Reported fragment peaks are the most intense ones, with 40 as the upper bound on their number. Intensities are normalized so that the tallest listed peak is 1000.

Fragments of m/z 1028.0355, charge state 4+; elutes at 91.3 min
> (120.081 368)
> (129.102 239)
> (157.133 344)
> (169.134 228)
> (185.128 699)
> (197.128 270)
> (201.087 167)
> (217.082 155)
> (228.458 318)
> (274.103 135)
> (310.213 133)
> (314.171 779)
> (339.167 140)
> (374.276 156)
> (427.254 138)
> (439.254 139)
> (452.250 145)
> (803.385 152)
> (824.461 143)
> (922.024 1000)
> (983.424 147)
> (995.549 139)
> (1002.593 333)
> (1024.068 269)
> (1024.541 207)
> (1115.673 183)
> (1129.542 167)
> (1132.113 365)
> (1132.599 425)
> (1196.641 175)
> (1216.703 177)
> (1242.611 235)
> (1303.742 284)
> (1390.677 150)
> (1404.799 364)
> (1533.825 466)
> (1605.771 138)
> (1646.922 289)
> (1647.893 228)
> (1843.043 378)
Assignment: IAELSEDDQKIFTDLQSEGFPVIETSTLTEEGVIKVK
Reliability: 99%
Competing matches: none found
Modified residues: none
Chemical formula: C182H294N42O65
Calculated mass: 4108.0991 Da
Precursor error: +3.4 ppm
Backbone bonds with an ion: 18 of 36
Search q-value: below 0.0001
Taxon: Homo sapiens
Precursor neutral mass: 4108.113 Da
Residues whose order the peaks leave open: I1-A2, S5-K10, F12-D14, L15-Q16, S17-E18, P21-V22, T29-I34, K35-K37
Fragment matches: y3+ 374.276; y9+ 1002.593; y10+ 1115.673; y11+ 1216.703; y12+ 1303.742; y13+ 1404.799; y14+ 1533.825; y15+ 1646.922; y17+ 1843.043; y17++ 922.024; y18++ 995.549; y19++ 1024.068; y21++ 1132.113; b2+ 185.128; b3+ 314.171; b4+ 427.254; b10+ 1129.542; b11+ 1242.611; b14+ 1605.771; b14++ 803.385; y1-H2O+ 129.102; b9-H2O+ 983.424; a2+ 157.133; int PV-CO 169.134; int PV 197.128; int AE 201.087; int SE 217.082; int SEG 274.103; int PVI 310.213; int PVIE 439.254; immonium F 120.081

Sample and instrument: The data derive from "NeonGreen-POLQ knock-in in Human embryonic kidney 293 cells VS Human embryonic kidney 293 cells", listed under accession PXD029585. Derived from Homo sapiens. Digestion: trypsin. MS/MS on Orbitrap Exploris 480, fragmentation by HCD.